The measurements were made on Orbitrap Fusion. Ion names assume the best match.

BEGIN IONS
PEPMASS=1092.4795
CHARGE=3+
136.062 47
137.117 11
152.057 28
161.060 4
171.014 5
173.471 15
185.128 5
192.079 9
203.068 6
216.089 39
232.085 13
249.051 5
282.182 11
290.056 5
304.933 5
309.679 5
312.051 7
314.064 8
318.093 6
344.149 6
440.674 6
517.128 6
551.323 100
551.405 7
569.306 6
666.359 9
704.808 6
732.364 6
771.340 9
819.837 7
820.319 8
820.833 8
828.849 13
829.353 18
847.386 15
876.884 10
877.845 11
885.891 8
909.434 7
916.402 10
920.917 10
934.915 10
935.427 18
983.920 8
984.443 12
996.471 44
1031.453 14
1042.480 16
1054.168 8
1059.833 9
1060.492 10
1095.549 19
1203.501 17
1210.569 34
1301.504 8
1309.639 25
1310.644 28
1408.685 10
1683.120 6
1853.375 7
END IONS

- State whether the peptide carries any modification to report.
  Yes. Present: a heavy SILAC label on R5, phosphorylation on S8, a heavy SILAC label on K12 and a heavy SILAC label on R29.

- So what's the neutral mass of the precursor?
  By the relation M = (m/z − 1.00728) × 3, M is 3274.417 Da.

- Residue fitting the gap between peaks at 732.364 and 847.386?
  The step is 115.022; aspartate (D) has residue mass 115.027 and matches it.

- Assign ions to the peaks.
  * 185.128 = y1 +R(+10)
* 282.182 = y2 +P
* 551.323 = y5 +PAT
* 666.359 = y6 +D
* 909.434 = y8 +NE
* 996.471 = y9 +S
* 1095.549 = y10 +V
* 1210.569 = y11 +D
* 1309.639 = y12 +V
* 1408.685 = y13 +V
* 203.068 = b2 +DS
* 569.306 = b5 +LSR(+10)
* 732.364 = b6 +Y
* 847.386 = b7 +D
* 1301.504 = b11
* 820.319 = b14^2 +K(+8)SD
* 877.845 = b15^2 +D
* 983.920 = b17^2 +LV
* 916.402 = b8-H3PO4
* 1031.453 = b9-H3PO4
* 1203.501 = b11-H3PO4
* 771.340 = b14-H3PO4^2
* 828.849 = b15-H3PO4^2
* 934.915 = b17-H3PO4^2
* 984.443 = b18-H3PO4^2
* 1059.833 = precursor-H3PO4^3
* 318.093 = SDD internal
* 344.149 = DDL internal
* 820.833 = b14^2+i
* 829.353 = b15-H3PO4^2+i
* 935.427 = b17-H3PO4^2+i
* 1310.644 = y12+i

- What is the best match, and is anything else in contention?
  DSLSR(+10)YDS(ph)DGDK(+8)SDDLVVDVSNEDPATPR(+10) (confident, 98%)

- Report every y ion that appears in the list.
  y1, y2, y5, y6, y8, y9, y10, y11, y12 and y13.

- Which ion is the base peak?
  Identity of m/z 551.323: y5 - the last 5 residues (PATPR), charge 1+.

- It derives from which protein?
  Transducin-like enhancer protein 3 (TLE3, Q04726), residues 233 to 261.

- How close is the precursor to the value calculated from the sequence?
  Theoretical m/z 1092.4788; mass error +0.7 ppm.